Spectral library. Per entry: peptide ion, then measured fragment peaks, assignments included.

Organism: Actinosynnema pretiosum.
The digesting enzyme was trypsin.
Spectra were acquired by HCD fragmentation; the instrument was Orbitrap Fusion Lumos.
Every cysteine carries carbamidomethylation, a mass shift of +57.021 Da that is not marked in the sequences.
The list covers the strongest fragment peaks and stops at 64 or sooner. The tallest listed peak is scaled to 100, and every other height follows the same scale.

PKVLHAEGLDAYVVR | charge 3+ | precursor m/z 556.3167
110.0711 39 imm(H)
120.0806 3
126.1275 11
127.1308 30
136.0753 6 imm(Y)
173.0917 3 int(AE-CO)
175.1187 16 y1
199.1801 5
201.0860 3 int(AE)
226.1626 13
227.1751 5
235.1064 3
244.1734 3
257.1605 5 y2-NH3
258.1078 4 int(AEG)
266.1952 4
274.1923 21 y2
285.6875 10
286.1388 3
288.1903 68 b5(2+)
297.2353 8 a3
309.7120 3
311.2522 2
323.7087 13 b6(2+)
325.2307 31 b3
334.1769 3 int(AYV)
339.2475 3
350.1331 6
356.2292 3 y3-NH3
357.1773 3 int(GLDA)
372.2677 11
373.2578 5 y3
374.2310 4
388.2295 12 b7(2+)
410.3199 6
416.7405 17 b8(2+)
438.3147 100 b4
449.2018 3
468.2085 3
469.2495 4
473.3184 3
495.3370 3
530.7963 14 b10(2+)
536.3179 9 y4
547.3790 7 a5
566.3158 4 b11(2+)
570.3682 20
575.3738 20 b5
607.3553 37 y5
609.4208 3
641.4036 5
646.4112 3 b6
722.3817 25 y6
738.4598 9
773.4730 3
775.4503 3 b7
832.4760 3 b8
835.4651 7 y7
892.4877 29 y8
956.5903 5
957.5884 18
1003.5186 6 y9-H2O
1021.5290 17 y9
1092.5669 12 y10
Conf.: 99%